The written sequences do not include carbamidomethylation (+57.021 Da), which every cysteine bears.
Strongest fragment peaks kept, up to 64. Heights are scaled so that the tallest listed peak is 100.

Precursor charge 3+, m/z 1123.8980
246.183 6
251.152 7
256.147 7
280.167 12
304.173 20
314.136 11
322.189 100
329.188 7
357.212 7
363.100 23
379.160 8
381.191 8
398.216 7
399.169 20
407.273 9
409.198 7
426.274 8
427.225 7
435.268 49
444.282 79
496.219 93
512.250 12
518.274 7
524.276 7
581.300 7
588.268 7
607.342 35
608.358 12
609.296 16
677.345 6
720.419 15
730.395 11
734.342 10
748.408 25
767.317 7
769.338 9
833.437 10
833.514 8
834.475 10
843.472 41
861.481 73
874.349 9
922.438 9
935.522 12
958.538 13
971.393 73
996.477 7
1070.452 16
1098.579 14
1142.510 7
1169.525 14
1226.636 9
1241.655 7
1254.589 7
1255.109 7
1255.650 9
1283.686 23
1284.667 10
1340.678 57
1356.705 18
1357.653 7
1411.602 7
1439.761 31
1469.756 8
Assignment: ALHIPDTLPPWDICSDVVGGQYTNIYPTVK, 0.99
PTMs: only the fixed ones
Formula: C154H233N37O46S
Precursor error: -0.9 ppm
Observed mass: 3368.672 Da
Order taken from the database: A1-H3, P5-T7, P10-W11, C14-V17, P27-T28, V29-K30
Peaks accounted for:
m/z 246.183: y2
m/z 251.152: int LH
m/z 304.173: y5++
m/z 314.136: int PDT
m/z 322.189: b3
m/z 363.100: int CSD
m/z 379.160: int YTN
m/z 381.191: int PPW
m/z 399.169: int PWD
m/z 426.274: y4-H2O
m/z 435.268: b4
m/z 444.282: y4
m/z 496.219: int PPWD
m/z 512.250: int PWDI
m/z 524.276: int PDTLP
m/z 607.342: y5
m/z 720.419: y6
m/z 730.395: b7-H2O
m/z 748.408: b7
m/z 769.338: int PPWDIC
m/z 834.475: y7
m/z 843.472: b8-H2O
m/z 861.481: b8
m/z 935.522: y8
m/z 958.538: b9
m/z 1098.579: y9
m/z 1226.636: y10
m/z 1241.655: b11
m/z 1255.109: y22++
m/z 1283.686: y11
m/z 1340.678: y12
m/z 1356.705: b12
m/z 1439.761: y13
m/z 1469.756: b13

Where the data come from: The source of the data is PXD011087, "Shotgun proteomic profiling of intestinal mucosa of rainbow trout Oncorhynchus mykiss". Sample origin: Oncorhynchus mykiss. Conditions of this sample: material: posterior intestinal mucosa; treatment: Yersinia ruckeri biotype 1 (CSF007-82) bath exposure; time: 3 days post exposure; extract: FASP tryptic digest. The protease used was trypsin. Spectra were acquired on TripleTOF 5600.